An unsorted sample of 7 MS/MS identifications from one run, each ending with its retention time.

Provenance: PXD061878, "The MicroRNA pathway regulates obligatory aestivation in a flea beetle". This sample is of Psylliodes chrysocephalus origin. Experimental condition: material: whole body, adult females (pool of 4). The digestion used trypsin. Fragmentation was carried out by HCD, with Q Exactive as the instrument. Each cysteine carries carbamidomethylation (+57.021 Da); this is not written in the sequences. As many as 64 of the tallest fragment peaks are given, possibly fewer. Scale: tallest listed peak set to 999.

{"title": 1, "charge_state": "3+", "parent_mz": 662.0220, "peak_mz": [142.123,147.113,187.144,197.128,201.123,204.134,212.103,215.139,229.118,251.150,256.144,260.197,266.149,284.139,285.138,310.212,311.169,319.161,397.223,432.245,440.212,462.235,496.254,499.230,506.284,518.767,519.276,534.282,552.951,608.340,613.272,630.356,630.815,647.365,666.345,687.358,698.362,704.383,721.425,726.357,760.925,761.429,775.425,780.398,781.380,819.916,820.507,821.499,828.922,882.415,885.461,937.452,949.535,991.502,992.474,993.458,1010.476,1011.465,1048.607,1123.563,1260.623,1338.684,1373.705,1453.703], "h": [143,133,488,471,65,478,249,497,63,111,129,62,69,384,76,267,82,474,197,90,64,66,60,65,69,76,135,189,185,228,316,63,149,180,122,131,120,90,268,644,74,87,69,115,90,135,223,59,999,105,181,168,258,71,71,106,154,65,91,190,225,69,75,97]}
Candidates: {"ITIPWLHIQTDFSLN(deam)GK": 0.99}
Peak identities: y1 +K 147.113 | y2 +G 204.134 | y3 +N(deam) 319.161 | y4 +L 432.245 | y5 +S 519.276 | y6 +F 666.345 | y7 +D 781.380 | y8 +T 882.415 | y9 +Q 1010.476 | y10 +I 1123.563 | y11 +H 1260.623 | y11²⁺ 630.815 | y12 +L 1373.705 | y12²⁺ 687.358 | y13²⁺ +W 780.398 | y14²⁺ +P 828.922 | y14³⁺ 552.951 | y15²⁺ +I 885.461 | b2 +IT 215.139 | y9-H2O 992.474 | y9-NH3 993.458 | y14-H2O²⁺ 819.916 | b2-H2O 197.128 | b3-H2O 310.212 | a2 187.144 | internal-SL 201.123 | internal-LN(deam) 229.118 | internal-LH 251.150 | internal-PW-CO 256.144 | internal-PW 284.139 | internal-IPW 397.223 | internal-PWLH 534.282 | internal-PWLHI 647.365 | internal-PWLHIQ 775.425
Eluted at 78.0 min

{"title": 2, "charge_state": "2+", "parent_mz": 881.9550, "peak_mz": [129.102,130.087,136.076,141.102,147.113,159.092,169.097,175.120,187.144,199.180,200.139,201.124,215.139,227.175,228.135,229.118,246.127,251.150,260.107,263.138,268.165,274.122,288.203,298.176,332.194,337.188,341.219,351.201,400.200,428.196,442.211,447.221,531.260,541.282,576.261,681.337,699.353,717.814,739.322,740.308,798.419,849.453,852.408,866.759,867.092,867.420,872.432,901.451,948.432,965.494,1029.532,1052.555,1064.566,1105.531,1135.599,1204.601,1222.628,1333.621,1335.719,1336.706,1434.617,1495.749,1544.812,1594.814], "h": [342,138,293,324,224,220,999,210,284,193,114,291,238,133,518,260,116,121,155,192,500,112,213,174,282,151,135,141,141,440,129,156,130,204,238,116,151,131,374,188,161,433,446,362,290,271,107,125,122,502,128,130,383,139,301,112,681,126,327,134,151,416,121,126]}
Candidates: {"PAVCLSAVLLYEDGGAK": 0.99}
Peak identities: y1 +K 147.113 | y4 +GGA 332.194 | y5 +D 447.221 | y6 +E 576.261 | y7 +Y 739.322 | y8 +L 852.408 | y9 +L 965.494 | y10 +V 1064.566 | y11 +A 1135.599 | y12 +S 1222.628 | y13 +L 1335.719 | y14 +C 1495.749 | y15 +V 1594.814 | b2 +PA 169.097 | b3 +V 268.165 | b4 +C 428.196 | b5 +L 541.282 | b7 +SA 699.353 | b8 +V 798.419 | y1-H2O 129.102 | y1-NH3 130.087 | y2-H2O 200.139 | y2-NH3 201.124 | b7-H2O 681.337 | a2 141.102 | a4 400.200 | internal-LL-CO 199.180 | internal-LL 227.175 | internal-CL-CO 246.127 | internal-VC 260.107 | internal-CL 274.122 | imm. Y 136.076
Eluted at 65.9 min

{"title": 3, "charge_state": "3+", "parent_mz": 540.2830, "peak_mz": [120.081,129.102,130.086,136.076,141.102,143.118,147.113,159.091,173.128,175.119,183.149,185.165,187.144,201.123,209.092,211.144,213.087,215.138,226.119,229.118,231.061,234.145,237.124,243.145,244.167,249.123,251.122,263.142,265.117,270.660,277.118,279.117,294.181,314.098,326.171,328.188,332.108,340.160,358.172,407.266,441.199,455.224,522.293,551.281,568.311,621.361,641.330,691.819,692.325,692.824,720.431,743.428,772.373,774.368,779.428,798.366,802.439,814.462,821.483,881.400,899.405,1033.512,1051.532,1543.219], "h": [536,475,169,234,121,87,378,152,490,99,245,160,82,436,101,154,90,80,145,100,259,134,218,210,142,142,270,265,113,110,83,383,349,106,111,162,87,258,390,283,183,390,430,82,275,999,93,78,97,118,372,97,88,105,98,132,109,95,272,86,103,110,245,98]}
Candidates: {"NKDPLN(deam)DTVVDLFK": 0.95}
Peak identities: y1 +K 147.113 | y2 +F 294.181 | y3 +L 407.266 | y4 +D 522.293 | y5 +V 621.361 | y6 +V 720.431 | y7 +T 821.483 | y9 +N(deam)D 1051.532 | b2 +NK 243.145 | b3 +D 358.172 | b4 +P 455.224 | b5 +L 568.311 | b7 +N(deam)D 798.366 | b8 +T 899.405 | y1-H2O 129.102 | y1-NH3 130.086 | y9-H2O 1033.512 | b2-NH3 226.119 | b3-H2O 340.160 | b5-NH3 551.281 | b8-H2O 881.400 | b8-H2O²⁺ 441.199 | internal-TV-CO 173.128 | internal-PL-CO 183.149 | internal-TV 201.123 | internal-PL 211.144 | internal-DP 213.087 | internal-LN(deam) 229.118 | internal-N(deam)D 231.061 | internal-N(deam)DT-H2O 314.098 | internal-DPL 326.171 | internal-VDL 328.188 | internal-N(deam)DT 332.108 | imm. F 120.081
Eluted at 59.0 min

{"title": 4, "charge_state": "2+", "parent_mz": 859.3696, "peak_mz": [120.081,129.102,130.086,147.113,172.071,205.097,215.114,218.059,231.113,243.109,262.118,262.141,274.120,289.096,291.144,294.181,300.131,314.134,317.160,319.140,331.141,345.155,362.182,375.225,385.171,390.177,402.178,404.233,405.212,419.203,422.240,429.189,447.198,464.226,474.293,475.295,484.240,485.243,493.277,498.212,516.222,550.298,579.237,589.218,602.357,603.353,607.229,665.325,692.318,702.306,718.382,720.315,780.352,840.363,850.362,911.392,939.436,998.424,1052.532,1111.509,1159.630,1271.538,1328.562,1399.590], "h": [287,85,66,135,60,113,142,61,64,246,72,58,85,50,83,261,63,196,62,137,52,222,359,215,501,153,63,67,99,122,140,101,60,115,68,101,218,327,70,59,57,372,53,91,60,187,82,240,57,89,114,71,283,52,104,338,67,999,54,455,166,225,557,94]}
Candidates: {"FGGGAGCLSMDDGAQFK": 0.99}
Peak identities: y1 +K 147.113 | y2 +F 294.181 | y3 +Q 422.240 | y4 +A 493.277 | y5 +G 550.298 | y6 +D 665.325 | y7 +D 780.352 | y8 +M 911.392 | y9 +S 998.424 | y10 +L 1111.509 | y11 +C 1271.538 | y12 +G 1328.562 | y13 +A 1399.590 | b2 +FG 205.097 | b3 +G 262.118 | b4 +G 319.140 | b5 +A 390.177 | b6 +G 447.198 | b7 +C 607.229 | b8 +L 720.315 | y1-H2O 129.102 | y1-NH3 130.086 | y3-NH3 405.212 | b6-H2O 429.189 | b7-H2O 589.218 | b8-H2O 702.306 | a4 291.144 | a5 362.182 | a6 419.203 | a7 579.237 | a8 692.318 | parent-H2O²⁺ 850.362 | internal-GGG 172.071 | internal-GC 218.059 | internal-GGGA 243.109 | internal-CL 274.120 | internal-AGC 289.096 | internal-GCL 331.141 | internal-AGCL 402.178 | imm. F 120.081
Eluted at 42.0 min

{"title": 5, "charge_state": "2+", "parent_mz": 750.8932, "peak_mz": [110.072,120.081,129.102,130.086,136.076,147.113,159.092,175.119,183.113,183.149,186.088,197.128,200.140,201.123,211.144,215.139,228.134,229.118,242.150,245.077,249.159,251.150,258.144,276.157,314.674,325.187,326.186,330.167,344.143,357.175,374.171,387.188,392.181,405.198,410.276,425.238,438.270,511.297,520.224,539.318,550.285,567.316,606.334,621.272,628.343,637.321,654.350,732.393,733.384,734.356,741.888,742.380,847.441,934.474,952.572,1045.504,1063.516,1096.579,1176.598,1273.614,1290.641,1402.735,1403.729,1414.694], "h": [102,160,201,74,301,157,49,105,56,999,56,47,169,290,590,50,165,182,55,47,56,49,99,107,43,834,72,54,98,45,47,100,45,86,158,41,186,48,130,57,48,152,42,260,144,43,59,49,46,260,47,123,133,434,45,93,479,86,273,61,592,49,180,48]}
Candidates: {"PLNLESLLTDEEK": 0.99}
Peak identities: y1 +K 147.113 | y2 +E 276.157 | y3 +E 405.198 | y4 +D 520.224 | y5 +T 621.272 | y6 +L 734.356 | y7 +L 847.441 | y8 +S 934.474 | y9 +E 1063.516 | y10 +L 1176.598 | y11 +N 1290.641 | y12 +L 1403.729 | b2 +PL 211.144 | b3 +N 325.187 | b4 +L 438.270 | b5 +E 567.316 | b6 +S 654.350 | b10 1096.579 | y1-H2O 129.102 | y1-NH3 130.086 | y2-H2O 258.144 | y3-H2O 387.188 | y9-H2O 1045.504 | y11-NH3 1273.614 | b5-NH3 550.285 | b6-NH3 637.321 | a2 183.149 | a4 410.276 | a5 539.318 | parent-H2O²⁺ 741.888 | parent-NH3²⁺ 742.380 | internal-SL-H2O 183.113 | internal-LT-H2O 197.128 | internal-LN-CO 200.140 | internal-SL 201.123 | internal-LT 215.139 | internal-LN 228.134 | internal-DE 245.077 | internal-LES 330.167 | internal-NLE 357.175
Eluted at 65.8 min

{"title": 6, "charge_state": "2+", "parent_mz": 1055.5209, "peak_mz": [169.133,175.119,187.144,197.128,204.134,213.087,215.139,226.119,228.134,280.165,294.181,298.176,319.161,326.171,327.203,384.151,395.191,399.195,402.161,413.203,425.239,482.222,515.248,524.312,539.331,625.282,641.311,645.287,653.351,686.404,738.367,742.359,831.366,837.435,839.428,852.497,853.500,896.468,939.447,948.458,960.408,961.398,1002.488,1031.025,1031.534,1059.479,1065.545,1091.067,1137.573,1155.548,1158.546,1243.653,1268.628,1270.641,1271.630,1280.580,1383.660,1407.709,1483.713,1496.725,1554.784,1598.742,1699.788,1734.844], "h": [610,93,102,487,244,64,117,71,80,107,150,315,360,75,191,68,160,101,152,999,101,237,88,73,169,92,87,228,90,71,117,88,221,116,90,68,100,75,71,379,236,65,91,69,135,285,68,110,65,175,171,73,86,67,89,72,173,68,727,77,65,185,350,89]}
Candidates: {"LTPVTDPDLVVEWYYN(deam)GK": 0.99}
Peak identities: y2 +GK 204.134 | y3 +N(deam) 319.161 | y4 +Y 482.222 | y5 +Y 645.287 | y6 +W 831.366 | y7 +E 960.408 | y8 +V 1059.479 | y9 +V 1158.546 | y10 +L 1271.630 | y12 +PD 1483.713 | y12²⁺ 742.359 | y13 +D 1598.742 | y14 +T 1699.788 | y16²⁺ +PV 948.458 | b2 +LT 215.139 | y16-H2O²⁺ 939.447 | b2-H2O 197.128 | b3-H2O 294.181 | a2 187.144 | internal-DP 213.087 | internal-TPV-H2O 280.165 | internal-TPV 298.176 | internal-PDL 326.171 | internal-PVTD 413.203 | internal-PDLV 425.239 | internal-PDLVV 524.312 | internal-PVTDPD 625.282 | internal-PDLVVE 653.351
Eluted at 77.4 min

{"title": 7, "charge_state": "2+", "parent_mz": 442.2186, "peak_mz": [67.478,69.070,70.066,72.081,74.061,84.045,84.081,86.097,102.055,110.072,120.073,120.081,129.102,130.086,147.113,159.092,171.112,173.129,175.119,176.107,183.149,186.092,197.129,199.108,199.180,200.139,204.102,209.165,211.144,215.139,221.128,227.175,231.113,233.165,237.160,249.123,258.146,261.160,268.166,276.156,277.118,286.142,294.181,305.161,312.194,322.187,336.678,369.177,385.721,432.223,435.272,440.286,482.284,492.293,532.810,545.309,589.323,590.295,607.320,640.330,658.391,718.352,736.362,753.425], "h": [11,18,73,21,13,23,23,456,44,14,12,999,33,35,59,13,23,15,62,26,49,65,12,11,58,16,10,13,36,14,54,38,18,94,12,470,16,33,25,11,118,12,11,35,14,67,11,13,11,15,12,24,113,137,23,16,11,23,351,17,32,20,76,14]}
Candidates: {"FEN(deam)GIFR": 0.99}
Peak identities: y1 +R 175.119 | y2 +F 322.187 | y3 +I 435.272 | y4 +G 492.293 | y5 +N(deam) 607.320 | y6 +E 736.362 | b2 +FE 277.118 | y2-NH3 305.161 | y5-NH3 590.295 | y6-H2O 718.352 | a2 249.123 | internal-GI 171.112 | internal-IF-CO 233.165 | internal-IF 261.160 | imm. E-H2O 84.045 | imm. L/I 86.097 | imm. E 102.055 | imm. F 120.081
Eluted at 35.0 min